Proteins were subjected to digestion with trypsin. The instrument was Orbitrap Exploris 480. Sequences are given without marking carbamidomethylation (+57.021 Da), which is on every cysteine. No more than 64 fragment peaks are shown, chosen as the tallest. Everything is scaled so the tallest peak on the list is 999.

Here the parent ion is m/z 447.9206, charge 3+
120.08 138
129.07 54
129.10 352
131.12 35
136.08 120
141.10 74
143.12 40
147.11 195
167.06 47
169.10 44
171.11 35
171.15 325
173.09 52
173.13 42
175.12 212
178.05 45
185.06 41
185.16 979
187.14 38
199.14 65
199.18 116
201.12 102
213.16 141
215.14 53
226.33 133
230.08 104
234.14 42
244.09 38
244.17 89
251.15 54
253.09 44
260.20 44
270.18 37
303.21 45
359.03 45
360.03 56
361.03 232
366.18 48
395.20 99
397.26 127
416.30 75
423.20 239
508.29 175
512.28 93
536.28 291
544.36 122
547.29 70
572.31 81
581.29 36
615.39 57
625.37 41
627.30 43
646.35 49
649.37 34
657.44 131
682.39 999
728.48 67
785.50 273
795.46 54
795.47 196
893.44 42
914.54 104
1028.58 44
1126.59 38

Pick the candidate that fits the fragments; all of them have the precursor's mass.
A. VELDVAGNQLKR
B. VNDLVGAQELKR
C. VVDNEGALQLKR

The answer is C. b and y ions matched: 4 for A, 3 for B and 11 for C.

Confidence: firm, 99%
Annotation:
171.15,a2
175.12,y1
199.14,b2
303.21,y2
416.30,y3
544.36,y4
572.31,y10²⁺
657.44,y5
728.48,y6
785.50,y7
914.54,y8
1028.58,y9
1126.59,y10-NH3
Probable second peptide in the scan: VIGIDHIK [z=2] - y1 147.11, b2 213.16, y2 260.20, b3 270.18, y3 397.26, y4 512.28, y5 625.37, y6 682.39, y7 795.47